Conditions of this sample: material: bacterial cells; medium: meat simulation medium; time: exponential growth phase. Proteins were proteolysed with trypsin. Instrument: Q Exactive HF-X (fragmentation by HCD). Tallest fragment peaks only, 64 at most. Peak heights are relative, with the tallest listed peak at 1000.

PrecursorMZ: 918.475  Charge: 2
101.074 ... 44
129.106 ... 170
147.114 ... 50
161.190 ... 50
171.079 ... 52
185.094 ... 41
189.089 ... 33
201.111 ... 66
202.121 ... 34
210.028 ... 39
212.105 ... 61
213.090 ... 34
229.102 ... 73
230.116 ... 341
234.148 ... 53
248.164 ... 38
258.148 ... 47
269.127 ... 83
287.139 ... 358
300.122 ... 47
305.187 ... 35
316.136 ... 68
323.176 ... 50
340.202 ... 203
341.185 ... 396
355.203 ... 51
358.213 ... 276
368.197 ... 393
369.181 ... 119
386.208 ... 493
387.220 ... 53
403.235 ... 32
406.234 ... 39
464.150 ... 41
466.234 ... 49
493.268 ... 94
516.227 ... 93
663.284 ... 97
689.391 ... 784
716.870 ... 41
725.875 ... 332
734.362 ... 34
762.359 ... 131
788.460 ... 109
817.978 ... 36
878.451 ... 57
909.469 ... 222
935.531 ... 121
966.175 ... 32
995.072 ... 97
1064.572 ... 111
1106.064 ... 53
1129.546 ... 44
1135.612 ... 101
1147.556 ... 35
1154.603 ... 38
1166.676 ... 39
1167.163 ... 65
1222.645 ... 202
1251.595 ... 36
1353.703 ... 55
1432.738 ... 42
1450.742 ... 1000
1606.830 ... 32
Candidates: {"QTGVPMSAEFVPVSTASK": "99%"}
Mods: none | Monoisotopic mass: 1834.9135 Da | Intensity explained: 76% | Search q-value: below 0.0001 | Neutral mass: 1834.935 Da | Stretches of unproven order: Q1-T2, P5-M6, P12-V13
Fragment annotation: 101.074 a1, 147.114 y1, 171.079 internal ST-H2O, 189.089 internal ST, 202.121 a2, 212.105 b2-H2O, 213.090 b2-NH3, 229.102 internal PM, 230.116 b2, 234.148 y2, 258.148 internal TGV, 269.127 b3-H2O, 287.139 b3, 305.187 y3, 316.136 internal PMS, 355.203 internal TGVP, 358.213 a4, 368.197 b4-H2O, 369.181 b4-NH3, 386.208 b4, 406.234 y4, 466.234 b5-NH3, 493.268 y5, 663.284 internal PMSAEF, 689.391 y7, 716.870 y14-H2O(2+), 725.875 y14(2+), 788.460 y8, 909.469 precursor-H2O(2+), 935.531 y9, 1064.572 y10, 1129.546 b11-H2O, 1135.612 y11, 1147.556 b11, 1222.645 y12, 1432.738 y14-H2O, 1450.742 y14, 1606.830 y16